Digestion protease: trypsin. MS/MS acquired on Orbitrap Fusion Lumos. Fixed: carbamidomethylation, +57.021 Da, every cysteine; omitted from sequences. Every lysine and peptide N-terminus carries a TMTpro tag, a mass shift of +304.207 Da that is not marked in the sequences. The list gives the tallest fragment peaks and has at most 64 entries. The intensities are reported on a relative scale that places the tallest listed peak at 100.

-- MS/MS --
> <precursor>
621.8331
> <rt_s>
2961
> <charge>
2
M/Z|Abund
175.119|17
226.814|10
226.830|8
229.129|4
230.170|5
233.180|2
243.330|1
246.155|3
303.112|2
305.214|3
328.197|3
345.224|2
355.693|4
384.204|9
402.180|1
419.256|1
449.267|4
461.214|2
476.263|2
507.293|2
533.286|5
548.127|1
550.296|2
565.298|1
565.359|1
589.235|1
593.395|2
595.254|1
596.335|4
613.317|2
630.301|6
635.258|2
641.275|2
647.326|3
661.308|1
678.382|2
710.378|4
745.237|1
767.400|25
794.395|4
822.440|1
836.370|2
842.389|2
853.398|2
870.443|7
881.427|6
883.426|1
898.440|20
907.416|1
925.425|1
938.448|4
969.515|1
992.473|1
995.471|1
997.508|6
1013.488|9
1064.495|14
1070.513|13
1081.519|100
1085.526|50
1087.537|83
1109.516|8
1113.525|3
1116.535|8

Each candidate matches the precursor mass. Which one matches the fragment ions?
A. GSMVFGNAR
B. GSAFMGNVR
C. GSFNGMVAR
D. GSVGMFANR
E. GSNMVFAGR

C. b and y ion matches: 6 for A, 4 for B, 14 for C, 4 for D and 4 for E.

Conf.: secure
Interpreted peaks: 175.119 y1, 246.155 y2, 345.224 y3, 476.263 y4, 533.286 y5, 647.326 y6, 794.395 y7, 881.427 y8, 449.267 b2, 596.335 b3, 710.378 b4, 767.400 b5, 898.440 b6, 997.508 b7, 229.129 y2-NH3, 328.197 y3-NH3, 630.301 y6-NH3, 870.443 a6, 969.515 a7, 613.317 precursor-NH3^2, 303.112 internal NGM, 402.180 internal NGMV, 305.214 tag ion